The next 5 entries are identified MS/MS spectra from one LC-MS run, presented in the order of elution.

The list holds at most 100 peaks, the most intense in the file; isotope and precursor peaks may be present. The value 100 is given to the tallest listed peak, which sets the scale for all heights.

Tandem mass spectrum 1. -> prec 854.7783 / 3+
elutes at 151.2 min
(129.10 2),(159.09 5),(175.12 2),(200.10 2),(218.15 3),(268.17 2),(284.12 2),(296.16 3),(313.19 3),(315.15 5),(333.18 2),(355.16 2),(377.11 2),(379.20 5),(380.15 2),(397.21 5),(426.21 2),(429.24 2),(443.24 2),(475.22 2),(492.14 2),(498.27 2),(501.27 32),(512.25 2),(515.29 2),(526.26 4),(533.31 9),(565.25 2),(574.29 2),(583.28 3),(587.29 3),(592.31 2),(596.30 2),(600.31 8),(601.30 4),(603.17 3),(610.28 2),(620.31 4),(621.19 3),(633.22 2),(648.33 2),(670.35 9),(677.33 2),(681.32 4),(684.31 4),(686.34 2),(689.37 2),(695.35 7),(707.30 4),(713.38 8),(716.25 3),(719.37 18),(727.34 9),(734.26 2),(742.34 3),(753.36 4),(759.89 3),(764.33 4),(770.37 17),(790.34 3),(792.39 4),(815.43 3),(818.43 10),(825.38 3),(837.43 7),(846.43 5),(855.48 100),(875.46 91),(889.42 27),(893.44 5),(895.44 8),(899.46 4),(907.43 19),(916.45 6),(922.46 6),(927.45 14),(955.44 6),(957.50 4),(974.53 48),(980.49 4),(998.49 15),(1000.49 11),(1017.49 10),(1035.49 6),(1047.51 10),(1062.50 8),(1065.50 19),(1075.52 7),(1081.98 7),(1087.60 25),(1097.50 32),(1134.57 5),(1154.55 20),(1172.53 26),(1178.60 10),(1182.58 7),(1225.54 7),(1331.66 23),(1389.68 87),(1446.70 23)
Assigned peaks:
- 129.10: y1-H2O
- 159.09: imm. W
- 200.10: b2
- 218.15: y2
- 284.12: internal-DPA
- 296.16: b3-NH3
- 313.19: b3
- 333.18: y3
- 355.16: internal-PADA
- 397.21: b4-NH3
- 443.24: internal-WQK
- 501.27: y5
- 601.30: b6-NH3
- 686.34: y14-H2O(2+)
- 695.35: y14(2+)
- 770.37: y8
- 889.42: y9-H2O
- 907.43: y9
- 916.45: y17(2+)
- 1065.50: y11
- 1178.60: y12
- 1389.68: y14
Peptide: QALTFGIWQKPNIGTHGPDPADAK
Posterior probability: 0.90
Modifications: none
Explained intensity: 26%
Measured neutral mass: 2561.313 Da
Residues the ladder does not order: Q1-A2, T4-I7, W8-K10, P11-N12, G14-T15, G17-D19, P20-A21, A23-K24
Probably mixed in: TC[Carbamidomethyl]DDELVGVADSLASR [z=2] - y1 175.12, b3 377.11, b4 492.14, y5 533.31, y6 648.33, y7 719.37, y9 875.46, y10 974.53

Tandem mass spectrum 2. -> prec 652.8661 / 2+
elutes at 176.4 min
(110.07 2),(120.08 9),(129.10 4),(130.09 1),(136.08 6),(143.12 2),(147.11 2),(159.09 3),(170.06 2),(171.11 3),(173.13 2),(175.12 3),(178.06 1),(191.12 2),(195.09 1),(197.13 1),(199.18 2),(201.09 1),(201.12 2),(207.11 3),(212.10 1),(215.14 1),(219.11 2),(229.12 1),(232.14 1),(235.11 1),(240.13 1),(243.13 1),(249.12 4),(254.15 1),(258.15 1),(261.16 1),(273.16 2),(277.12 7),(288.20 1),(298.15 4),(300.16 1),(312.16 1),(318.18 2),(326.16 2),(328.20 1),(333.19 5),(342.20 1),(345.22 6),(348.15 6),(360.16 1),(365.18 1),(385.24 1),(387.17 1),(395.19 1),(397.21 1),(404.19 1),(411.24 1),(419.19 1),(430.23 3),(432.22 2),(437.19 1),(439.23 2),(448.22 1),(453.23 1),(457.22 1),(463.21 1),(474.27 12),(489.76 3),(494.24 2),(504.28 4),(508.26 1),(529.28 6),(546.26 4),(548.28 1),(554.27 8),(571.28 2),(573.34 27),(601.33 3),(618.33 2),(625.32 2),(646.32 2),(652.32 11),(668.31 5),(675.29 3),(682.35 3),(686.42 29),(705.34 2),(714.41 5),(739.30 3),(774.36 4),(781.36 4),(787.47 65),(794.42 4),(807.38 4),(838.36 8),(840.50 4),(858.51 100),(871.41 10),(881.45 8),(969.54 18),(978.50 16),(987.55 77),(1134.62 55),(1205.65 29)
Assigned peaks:
- 120.08: imm. F
- 143.12: a2
- 171.11: b2
- 175.12: y1
- 191.12: internal-AF-CO
- 197.13: internal-TL-H2O
- 201.09: internal-EA
- 201.12: internal-VE-CO
- 215.14: internal-TL
- 219.11: internal-AF
- 229.12: internal-VE
- 232.14: y2
- 243.13: internal-EL
- 249.12: internal-FE-CO
- 277.12: internal-FE
- 300.16: internal-ELG
- 318.18: b3
- 328.20: y3-NH3
- 342.20: internal-LVE
- 345.22: y3
- 348.15: internal-AFE
- 419.19: internal-AFEA
- 474.27: y4
- 573.34: y5
- 686.42: y6
- 787.47: y7
- 840.50: y8-H2O
- 858.51: y8
- 969.54: y9-H2O
- 987.55: y9
- 1134.62: y10
- 1205.65: y11
Peptide: VAFEATLVELGR
Posterior probability: 0.99
Modifications: none
Explained intensity: 71%
Measured neutral mass: 1303.718 Da
Residues the ladder does not order: none

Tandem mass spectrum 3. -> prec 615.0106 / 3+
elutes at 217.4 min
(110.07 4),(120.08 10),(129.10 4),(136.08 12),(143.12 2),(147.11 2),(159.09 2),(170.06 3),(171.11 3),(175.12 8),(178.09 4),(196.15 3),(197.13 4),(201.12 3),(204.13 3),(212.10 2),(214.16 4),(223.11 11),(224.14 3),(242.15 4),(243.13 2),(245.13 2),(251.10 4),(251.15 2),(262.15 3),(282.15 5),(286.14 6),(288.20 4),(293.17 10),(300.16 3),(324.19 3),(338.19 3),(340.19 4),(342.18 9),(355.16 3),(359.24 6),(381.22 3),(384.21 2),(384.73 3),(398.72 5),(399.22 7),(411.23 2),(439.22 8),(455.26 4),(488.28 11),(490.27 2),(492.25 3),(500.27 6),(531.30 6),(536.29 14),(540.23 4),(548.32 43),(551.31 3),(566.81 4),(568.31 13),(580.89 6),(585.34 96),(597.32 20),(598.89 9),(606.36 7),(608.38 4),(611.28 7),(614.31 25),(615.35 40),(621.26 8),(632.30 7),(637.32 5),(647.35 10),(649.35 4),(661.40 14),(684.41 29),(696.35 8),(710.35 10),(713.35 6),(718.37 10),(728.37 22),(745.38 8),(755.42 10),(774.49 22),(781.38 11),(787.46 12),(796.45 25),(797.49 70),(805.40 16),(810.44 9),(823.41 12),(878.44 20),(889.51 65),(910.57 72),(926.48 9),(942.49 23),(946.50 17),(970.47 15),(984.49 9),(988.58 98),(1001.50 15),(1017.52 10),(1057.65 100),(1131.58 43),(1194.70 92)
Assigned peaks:
- 110.07: imm. H
- 120.08: imm. F
- 136.08: imm. Y
- 175.12: y1
- 223.11: a2
- 251.10: b2
- 282.15: internal-PTT-H2O
- 286.14: internal-SPT
- 293.17: y5(2+)
- 300.16: internal-PTT
- 340.19: internal-PEI
- 359.24: y3
- 399.22: internal-PTTV
- 488.28: y4
- 536.29: internal-PTTVH
- 568.31: y5-NH3
- 585.34: y5
- 684.41: y6
- 797.49: y7
- 910.57: y8
- 1057.65: y9
- 1194.70: y10
Peptide: YSPTTVHFLLVPEIAR
Posterior probability: 0.99
Modifications: none
Explained intensity: 41%
Measured neutral mass: 1842.010 Da
Residues the ladder does not order: Y1-S2, P3-V6, I14-A15

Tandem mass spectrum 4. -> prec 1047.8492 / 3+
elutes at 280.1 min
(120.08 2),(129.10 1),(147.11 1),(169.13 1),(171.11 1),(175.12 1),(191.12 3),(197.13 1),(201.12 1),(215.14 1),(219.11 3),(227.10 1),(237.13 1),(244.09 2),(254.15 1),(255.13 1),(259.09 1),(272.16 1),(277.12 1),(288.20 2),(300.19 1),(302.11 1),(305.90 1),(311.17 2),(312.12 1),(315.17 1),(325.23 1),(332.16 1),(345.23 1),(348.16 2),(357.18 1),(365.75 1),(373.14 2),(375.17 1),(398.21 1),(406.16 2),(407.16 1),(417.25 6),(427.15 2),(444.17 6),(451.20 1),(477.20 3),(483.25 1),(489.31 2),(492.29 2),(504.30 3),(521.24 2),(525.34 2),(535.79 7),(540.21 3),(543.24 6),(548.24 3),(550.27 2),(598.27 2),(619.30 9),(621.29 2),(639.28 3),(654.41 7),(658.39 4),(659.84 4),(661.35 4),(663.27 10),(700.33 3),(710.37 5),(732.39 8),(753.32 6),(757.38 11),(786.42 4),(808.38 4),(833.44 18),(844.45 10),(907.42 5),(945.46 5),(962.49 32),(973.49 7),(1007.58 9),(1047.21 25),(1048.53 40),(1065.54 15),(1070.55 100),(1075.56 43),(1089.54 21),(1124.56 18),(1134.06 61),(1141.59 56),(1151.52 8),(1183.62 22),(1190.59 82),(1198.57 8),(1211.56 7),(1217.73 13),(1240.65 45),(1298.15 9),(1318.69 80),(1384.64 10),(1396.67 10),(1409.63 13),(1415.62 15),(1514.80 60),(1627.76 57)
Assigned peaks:
- 120.08: imm. F
- 169.13: internal-PV-CO
- 175.12: y1
- 191.12: a2
- 197.13: internal-PV
- 201.12: internal-IS
- 215.14: internal-TI
- 219.11: b2
- 237.13: internal-VH
- 259.09: internal-EE
- 277.12: internal-FE
- 288.20: y2
- 311.17: internal-VNP
- 325.23: internal-PVK
- 348.16: b3
- 406.16: internal-FEE
- 417.25: y3
- 477.20: b4
- 548.24: b5
- 619.30: y5
- 659.84: y11(2+)
- 663.27: b6
- 732.39: y6
- 833.44: y7
- 945.46: y8-NH3
- 962.49: y8
- 1065.54: y19(2+)
- 1075.56: y9
- 1134.06: y20(2+)
- 1183.62: y21(2+)
- 1190.59: y10
- 1318.69: y11
- 1514.80: y13
Peptide: AFEEADIVHSEGEVNPVKDLETISDELR
Posterior probability: 0.98
Modifications: none
Explained intensity: 45%
Measured neutral mass: 3140.526 Da
Residues the ladder does not order: A1-F2, S10-N15, P16-V17, S24-D25

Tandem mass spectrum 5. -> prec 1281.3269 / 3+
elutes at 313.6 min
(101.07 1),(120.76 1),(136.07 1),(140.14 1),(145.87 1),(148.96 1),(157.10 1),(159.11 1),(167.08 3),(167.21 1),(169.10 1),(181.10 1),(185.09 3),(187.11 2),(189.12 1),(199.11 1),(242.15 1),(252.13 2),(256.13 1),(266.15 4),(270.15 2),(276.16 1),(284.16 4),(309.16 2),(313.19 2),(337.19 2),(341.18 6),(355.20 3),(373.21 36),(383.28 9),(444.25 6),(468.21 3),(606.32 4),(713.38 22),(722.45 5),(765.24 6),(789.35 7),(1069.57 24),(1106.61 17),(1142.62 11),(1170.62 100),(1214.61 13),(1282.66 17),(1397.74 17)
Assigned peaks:
- 101.07: imm. Q
- 157.10: internal-PS-CO
- 159.11: internal-SV-CO
- 167.08: internal-PS-H2O
- 169.10: internal-AP
- 181.10: internal-TP-H2O
- 185.09: internal-PS
- 187.11: internal-SV
- 189.12: y2
- 199.11: internal-TP
- 242.15: internal-LQ
- 252.13: internal-PTA-H2O
- 256.13: internal-APS
- 266.15: internal-PSV-H2O
- 270.15: internal-PTA
- 276.16: y3
- 284.16: internal-PSV
- 341.18: internal-PTAA
- 355.20: y4-H2O
- 373.21: y4
- 383.28: b3
- 444.25: y5
- 713.38: y8
- 722.45: b6
- 1069.57: b9
- 1170.62: b10
Peptide: RLLPLEAM[Oxidation]ETPEFLQLQNEISSSLSTGQPTAAPSVA
Posterior probability: 0.90
Modifications: oxidation on M8
Explained intensity: 70%
Measured neutral mass: 3840.959 Da
Residues the ladder does not order: R1-L3, P4-E6, A7-E9, P11-Q28, P29-A31, V35-A36

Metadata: The study covers Homo sapiens and Toxoplasma gondii RH. Infected human fibroblasts were lysed in cell lysis buffer. Proteins were stacked on a NuPAGE gel and digested in-gel with trypsin. NanoLC-MS/MS used a 200 cm µPAC column, a 360-min gradient and a Q Exactive HF. Experimental condition: strain: RH AP2XII-1 mAID / AP2XI-2 mAID; material: infected human foreskin fibroblast cells; genotype: AP2XII-1 and AP2XI-2 conditional double knockdown (auxin-inducible degron); treatment: indole-3-acetic acid (AP2 depletion); time: 48 h; medium: DMEM with 10% fetal bovine serum. The protease here was trypsin. MS instrument: Q Exactive HF.